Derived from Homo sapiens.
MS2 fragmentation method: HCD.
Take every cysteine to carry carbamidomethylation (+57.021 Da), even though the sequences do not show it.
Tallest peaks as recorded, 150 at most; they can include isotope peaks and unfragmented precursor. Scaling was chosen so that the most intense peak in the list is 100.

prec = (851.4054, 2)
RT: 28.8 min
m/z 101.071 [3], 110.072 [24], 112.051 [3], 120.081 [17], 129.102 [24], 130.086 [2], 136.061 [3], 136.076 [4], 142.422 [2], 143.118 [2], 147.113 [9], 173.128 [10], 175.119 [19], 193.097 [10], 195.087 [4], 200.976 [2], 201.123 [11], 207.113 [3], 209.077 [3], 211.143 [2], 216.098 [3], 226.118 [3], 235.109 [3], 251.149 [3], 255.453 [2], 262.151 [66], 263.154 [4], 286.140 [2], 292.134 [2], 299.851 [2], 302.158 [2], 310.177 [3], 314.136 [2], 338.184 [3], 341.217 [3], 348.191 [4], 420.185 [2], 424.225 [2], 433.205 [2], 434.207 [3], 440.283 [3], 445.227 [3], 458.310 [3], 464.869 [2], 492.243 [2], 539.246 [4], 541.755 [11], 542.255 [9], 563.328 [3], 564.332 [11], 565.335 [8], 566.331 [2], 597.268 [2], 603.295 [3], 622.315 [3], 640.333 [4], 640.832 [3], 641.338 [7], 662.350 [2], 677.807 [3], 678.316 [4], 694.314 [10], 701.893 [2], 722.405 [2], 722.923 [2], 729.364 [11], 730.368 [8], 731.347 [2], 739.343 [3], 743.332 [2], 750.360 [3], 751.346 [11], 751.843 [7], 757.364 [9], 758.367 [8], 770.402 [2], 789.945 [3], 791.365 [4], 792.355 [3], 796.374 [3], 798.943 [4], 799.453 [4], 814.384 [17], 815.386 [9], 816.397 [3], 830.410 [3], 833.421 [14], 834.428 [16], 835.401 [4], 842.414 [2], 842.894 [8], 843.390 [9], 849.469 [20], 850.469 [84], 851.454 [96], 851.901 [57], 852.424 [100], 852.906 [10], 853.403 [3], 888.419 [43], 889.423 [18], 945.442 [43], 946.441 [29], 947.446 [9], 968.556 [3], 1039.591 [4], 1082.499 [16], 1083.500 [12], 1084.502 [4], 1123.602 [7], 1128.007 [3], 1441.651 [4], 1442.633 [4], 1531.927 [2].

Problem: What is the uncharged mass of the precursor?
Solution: Neutral mass: 1700.796 Da; formula: (m/z − 1.00728) × 2.

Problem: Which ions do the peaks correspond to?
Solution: y_1 +R 175.12, y_2 +S 262.15, y_5 +YGD 597.27, y_6 +P 694.31, y_7 +P 791.37, y_8 +P 888.42, y_9 +G 945.44, y_10 +H 1082.50, y_10++ 541.76, y_13++ +SGQ 677.81, y_14++ +F 751.35, b_2 +SL 201.12, b_3 +F 348.19, b_5 +SG 492.24, b_7 +QH 757.36, b_8 +G 814.38, b_7-H2O 739.34, b_8-H2O 796.37, a_2 173.13, a_7 729.36, precursor-NH3++ 842.89, int. HG 195.09, int. FS-CO 207.11, int. FS 235.11, int. FSGQ 420.19, imm Q 101.07, imm H 110.07, imm F 120.08, imm Y 136.08, y_2 isotope 263.15, y_10++ isotope 542.26, a_7 isotope 730.37, y_14++ isotope 751.84, b_7 isotope 758.37, b_8 isotope 815.39, precursor-NH3++ isotope 843.39, y_8 isotope 889.42, y_9 isotope 946.44, y_9 2nd isotope 947.45, y_10 isotope 1083.50, y_10 2nd isotope 1084.50

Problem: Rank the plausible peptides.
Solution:
1. SLFSGQHGPPPYGDSR	99%

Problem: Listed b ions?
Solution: b2, b3, b5, b7 and b8.

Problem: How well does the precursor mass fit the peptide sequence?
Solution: The m/z calculates to 851.4026, so the error is +3.3 ppm.

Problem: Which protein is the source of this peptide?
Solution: Death-inducer obliterator 1 (DIDO1, Q9BTC0), residues 1809 to 1824.

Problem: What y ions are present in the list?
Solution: y1, y2, y5, y6, y7, y8, y9, y10, y13 and y14.